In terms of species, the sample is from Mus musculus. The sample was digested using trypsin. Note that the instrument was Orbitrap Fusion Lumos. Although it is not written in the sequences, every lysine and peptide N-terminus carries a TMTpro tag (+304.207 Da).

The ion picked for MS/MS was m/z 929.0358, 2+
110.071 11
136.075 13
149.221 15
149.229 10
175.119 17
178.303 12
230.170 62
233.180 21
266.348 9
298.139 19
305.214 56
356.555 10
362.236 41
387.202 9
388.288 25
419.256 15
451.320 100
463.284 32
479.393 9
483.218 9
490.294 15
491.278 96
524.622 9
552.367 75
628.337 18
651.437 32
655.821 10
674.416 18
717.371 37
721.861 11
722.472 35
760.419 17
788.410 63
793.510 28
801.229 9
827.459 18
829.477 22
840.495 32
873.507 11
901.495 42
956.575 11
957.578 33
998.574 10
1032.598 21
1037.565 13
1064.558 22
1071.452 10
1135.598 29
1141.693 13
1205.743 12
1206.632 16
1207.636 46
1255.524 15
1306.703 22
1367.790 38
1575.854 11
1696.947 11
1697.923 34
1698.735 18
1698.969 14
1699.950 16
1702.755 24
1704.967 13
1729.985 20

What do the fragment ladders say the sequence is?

Precursor: m/z 929.0358; charge: 2+; neutral mass: 1856.057 Da.

Stepping through the y ions from the C-terminus, beginning from water plus a proton (19.018):
y1 451.320: +432.302 = K(+304.21)
y2 552.367: +101.047 = T
y3 651.437: +99.070 = V
y4 722.472: +71.035 = A
y5 793.510: +71.038 = A
y6 956.575: +163.065 = Y
End of the y ladder to MH+: 900.49 = an unread stretch

Beginning at a proton (1.007), read the b ions from the N-terminus:
b1 362.236: +361.229 = G with the terminal +304.21
b2 491.278: +129.042 = E
b4 717.371: +226.093 = a gap that fits E + P (order open)
b5 788.410: +71.039 = A
b6 901.495: +113.085 = L/I
b7 1064.558: +163.063 = Y
b8 1135.598: +71.040 = A
b9 1206.632: +71.034 = A
Whole peptide (MH+, less water) minus the last b ion: 632.42 = an unread stretch

Combined: GE(226.093 Da)ALYAAVTK. These steps give only the mass of each gap. Mass does not tell L from I, so L stands for either.

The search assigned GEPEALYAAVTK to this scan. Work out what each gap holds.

Gap 226.093 -> PE (226.095)
Total: 1856.054 Da calculated, 1856.057 Da from the precursor.

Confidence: confident
Fragment annotation: [(136.08, "imm(Y)"), (298.14, "internal PEA"), (305.21, "intact tag"), (362.24, "b1+"), (451.32, "y1+"), (463.28, "a2+"), (491.28, "b2+"), (552.37, "y2+"), (651.44, "y3+"), (717.37, "b4+"), (722.47, "y4+"), (760.42, "a5+"), (788.41, "b5+"), (793.51, "y5+"), (901.50, "b6+"), (956.58, "y6+"), (1064.56, "b7+"), (1135.60, "b8+"), (1206.63, "b9+")]